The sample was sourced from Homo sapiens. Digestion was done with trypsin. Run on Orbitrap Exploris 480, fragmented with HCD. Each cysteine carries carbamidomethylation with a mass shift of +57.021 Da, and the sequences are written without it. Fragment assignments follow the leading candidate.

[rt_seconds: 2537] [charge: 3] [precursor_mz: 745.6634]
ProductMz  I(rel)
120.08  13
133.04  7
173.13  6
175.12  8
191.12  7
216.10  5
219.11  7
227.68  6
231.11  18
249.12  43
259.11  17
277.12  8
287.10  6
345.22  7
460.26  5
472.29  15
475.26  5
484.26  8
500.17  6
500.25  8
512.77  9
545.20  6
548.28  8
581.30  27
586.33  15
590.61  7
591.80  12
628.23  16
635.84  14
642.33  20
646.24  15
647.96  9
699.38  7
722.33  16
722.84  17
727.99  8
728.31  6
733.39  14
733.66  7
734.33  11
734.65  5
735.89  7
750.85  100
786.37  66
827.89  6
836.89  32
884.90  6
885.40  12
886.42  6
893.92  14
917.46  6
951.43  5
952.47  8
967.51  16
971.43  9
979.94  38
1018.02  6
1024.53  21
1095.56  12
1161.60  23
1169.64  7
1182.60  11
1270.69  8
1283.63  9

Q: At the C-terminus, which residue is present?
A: Arginine, i.e. R.

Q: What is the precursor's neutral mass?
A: Taking the proton mass 1.00728 off the m/z and then multiplying by 3 gives 2233.968 Da.

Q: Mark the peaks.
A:
120.08	imm F
133.04	imm C(cam)
175.12	y1
216.10	NT internal
249.12	a2
259.11	b2-H2O
277.12	b2
287.10	GDN internal
472.29	y4
484.26	y8²⁺
512.77	y9²⁺
545.20	b5-H2O
548.28	y10²⁺
586.33	y5
591.80	y11²⁺
642.33	y12²⁺
646.24	b6-H2O
722.33	y13²⁺
733.39	y6
750.85	y14²⁺
786.37	y15²⁺
827.89	y16-H2O²⁺
836.89	y16²⁺
884.90	y17-H2O²⁺
885.40	y17-NH3²⁺
893.92	y17²⁺
951.43	y18²⁺
967.51	y8
971.43	y19-NH3²⁺
979.94	y19²⁺
1024.53	y9
1095.56	y10
1182.60	y11
1283.63	y12

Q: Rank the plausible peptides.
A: EFGDNTAGCTSAGPHFNPLSR
Posterior probability: 99%
Alternatives: none

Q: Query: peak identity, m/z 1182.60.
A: The ion at m/z 1182.60 is y11, corresponding to the last 11 residues (SAGPHFNPLSR), charge 1+.

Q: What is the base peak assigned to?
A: Assignment for m/z 750.85: y14²⁺, i.e. the last 14 residues (GCTSAGPHFNPLSR), charge 2+.